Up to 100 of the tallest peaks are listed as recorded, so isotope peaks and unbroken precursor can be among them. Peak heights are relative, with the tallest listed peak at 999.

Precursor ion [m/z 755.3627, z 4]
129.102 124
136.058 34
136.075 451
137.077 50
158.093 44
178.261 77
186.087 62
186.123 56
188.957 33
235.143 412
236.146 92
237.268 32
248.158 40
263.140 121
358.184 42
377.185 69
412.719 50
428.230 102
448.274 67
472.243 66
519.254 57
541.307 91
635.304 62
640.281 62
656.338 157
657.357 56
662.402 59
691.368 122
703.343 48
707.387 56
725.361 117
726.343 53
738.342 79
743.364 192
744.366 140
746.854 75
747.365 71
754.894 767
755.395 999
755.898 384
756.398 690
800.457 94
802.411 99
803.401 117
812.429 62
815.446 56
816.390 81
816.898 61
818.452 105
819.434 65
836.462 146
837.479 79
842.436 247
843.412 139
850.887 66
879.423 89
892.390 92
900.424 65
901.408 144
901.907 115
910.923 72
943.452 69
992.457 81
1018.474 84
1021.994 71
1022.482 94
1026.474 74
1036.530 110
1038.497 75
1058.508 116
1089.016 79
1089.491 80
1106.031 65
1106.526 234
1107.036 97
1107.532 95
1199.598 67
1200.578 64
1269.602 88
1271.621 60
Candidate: RDGVLDSVTDQDSKDSTYS(-h2o)MSSTLSLTK, very low; or RDGVLDSVTDQD(-h2o)SKDSTYSMSSTLSLTK, very low; or RDGVLDSVTDQDSKD(-h2o)STYSMSSTLSLTK, very low; or RDGVLDSVTDQDS(-h2o)KDSTYSMSSTLSLTK, very low
Assigned peaks (first sequence): 248.16 y2, 448.27 y4, 662.40 y6, 836.46 y8, 1036.53 y10, 1199.60 y11, 1089.02 y20^2, 726.34 y20^3, 428.23 b4, 541.31 b5, 656.34 b6, 743.36 b7, 842.44 b8, 472.24 b9^2, 1058.51 b10, 816.39 b15^2, 1026.47 b19^2, 129.10 y1-H2O, 818.45 y8-H2O, 819.43 y8-NH3, 725.36 b7-H2O, 412.72 b8-H2O^2, 850.89 b16-H2O^2, 901.41 b17-H2O^2, 136.08 Imm-Y, 137.08 Imm-Y isotope, 744.37 b7 isotope, 816.90 b15^2 isotope, 901.91 b17-H2O^2 isotope

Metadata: Sample details: organism: Saccharomyces cerevisiae. enzyme=trypsin. Precursor fragmentation: HCD.